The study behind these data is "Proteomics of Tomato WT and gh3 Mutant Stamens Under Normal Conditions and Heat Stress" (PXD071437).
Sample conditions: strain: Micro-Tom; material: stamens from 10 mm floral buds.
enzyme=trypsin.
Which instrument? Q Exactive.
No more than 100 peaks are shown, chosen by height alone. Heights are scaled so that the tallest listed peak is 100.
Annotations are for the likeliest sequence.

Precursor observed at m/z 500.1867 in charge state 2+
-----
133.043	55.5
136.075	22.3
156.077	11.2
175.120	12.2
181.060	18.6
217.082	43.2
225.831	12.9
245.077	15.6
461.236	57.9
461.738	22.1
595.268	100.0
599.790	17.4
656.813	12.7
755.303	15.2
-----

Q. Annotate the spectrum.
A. 133.04 = imm(C(cam)), 136.08 = imm(Y), 175.12 = y1, 217.08 = a2, 245.08 = b2, 595.27 = y4, 755.30 = y5

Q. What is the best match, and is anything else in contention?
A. DEC[Carbamidomethyl]PC[Carbamidomethyl]YR
Reliability: confident

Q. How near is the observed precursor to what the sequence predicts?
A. The deviation from the calculated m/z of 500.1866 is +0.2 ppm.

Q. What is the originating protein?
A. Snakin-1 (LOC101254978, A0A3Q7J9H2), residues 71 to 77 (not unique: other genes encoding it, 1).